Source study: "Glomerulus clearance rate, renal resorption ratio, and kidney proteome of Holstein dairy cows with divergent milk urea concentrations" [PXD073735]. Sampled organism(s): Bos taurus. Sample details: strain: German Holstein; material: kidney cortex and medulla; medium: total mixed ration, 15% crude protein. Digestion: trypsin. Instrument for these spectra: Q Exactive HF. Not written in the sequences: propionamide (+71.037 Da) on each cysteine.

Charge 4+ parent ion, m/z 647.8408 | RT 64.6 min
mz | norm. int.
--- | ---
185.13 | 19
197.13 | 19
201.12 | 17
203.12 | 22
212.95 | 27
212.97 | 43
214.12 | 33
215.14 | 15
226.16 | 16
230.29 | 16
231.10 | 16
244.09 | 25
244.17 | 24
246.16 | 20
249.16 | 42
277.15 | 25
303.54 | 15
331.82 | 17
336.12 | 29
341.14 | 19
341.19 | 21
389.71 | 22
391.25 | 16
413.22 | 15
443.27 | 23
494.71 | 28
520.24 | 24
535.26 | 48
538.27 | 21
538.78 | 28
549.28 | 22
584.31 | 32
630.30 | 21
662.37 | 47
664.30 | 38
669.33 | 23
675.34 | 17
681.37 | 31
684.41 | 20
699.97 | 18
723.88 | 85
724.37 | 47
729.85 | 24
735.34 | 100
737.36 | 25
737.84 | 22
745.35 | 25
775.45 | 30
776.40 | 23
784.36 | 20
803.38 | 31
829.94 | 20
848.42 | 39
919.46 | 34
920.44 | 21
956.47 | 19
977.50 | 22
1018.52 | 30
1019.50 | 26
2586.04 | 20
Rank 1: SPDEVTLTSIVPTRDGAAPPPQSPR
Estimated probability: 0.90
PTMs: none
Calculated mass: 2587.3242 Da
Mass error: +3.8 ppm
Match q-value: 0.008
Measured neutral mass: 2587.334 Da
Peak identities:
723.88,y14^2
584.31,y5
681.37,y6
538.78,y11-NH3^2 13C
389.71,y7^2
977.50,y10
341.19,y6^2
538.27,y11-NH3^2
829.94,y16^2
675.34,y13^2